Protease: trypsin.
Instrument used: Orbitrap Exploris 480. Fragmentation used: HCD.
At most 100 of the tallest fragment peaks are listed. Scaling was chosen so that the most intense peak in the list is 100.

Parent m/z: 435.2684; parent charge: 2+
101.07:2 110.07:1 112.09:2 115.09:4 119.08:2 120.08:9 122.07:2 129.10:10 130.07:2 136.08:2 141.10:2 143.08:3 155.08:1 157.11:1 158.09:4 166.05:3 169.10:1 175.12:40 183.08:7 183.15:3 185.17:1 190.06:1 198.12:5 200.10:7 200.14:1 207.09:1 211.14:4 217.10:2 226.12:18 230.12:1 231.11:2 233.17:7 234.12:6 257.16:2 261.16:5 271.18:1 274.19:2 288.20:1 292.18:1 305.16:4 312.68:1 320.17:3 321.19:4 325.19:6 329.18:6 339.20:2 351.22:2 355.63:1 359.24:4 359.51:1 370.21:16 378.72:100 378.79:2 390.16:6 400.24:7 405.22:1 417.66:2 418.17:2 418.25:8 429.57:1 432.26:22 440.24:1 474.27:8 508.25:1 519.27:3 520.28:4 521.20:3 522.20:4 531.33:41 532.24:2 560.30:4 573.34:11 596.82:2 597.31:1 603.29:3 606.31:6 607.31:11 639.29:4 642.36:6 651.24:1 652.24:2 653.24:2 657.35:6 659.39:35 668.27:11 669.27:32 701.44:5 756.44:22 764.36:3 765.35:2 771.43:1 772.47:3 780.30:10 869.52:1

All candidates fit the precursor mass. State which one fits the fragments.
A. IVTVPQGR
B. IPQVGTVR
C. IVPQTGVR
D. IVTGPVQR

Final answer: B, IPQVGTVR. Matched ions (b and y): 3 for A, 9 for B, 5 for C and 3 for D.

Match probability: 0.99
Peak assignments:
- y7²⁺, 378.72
- y5, 531.33
- y1, 175.12
- y6, 659.39
- y7, 756.44
- y4, 432.26
- int(PQ), 226.12
- y7-NH3²⁺, 370.21
- int(PQV), 325.19
- y6-NH3, 642.36
- int(PQ-CO), 198.12
- b3-H2O, 321.19
- b2, 211.14
- y1-NH3, 158.09
- a2, 183.15
- immonium R-NH3, 112.09
- y2, 274.19
- immonium Q, 101.07
- y2-NH3, 257.16
- b3, 339.20
- precursor, 869.52
- y1-H2O, 157.11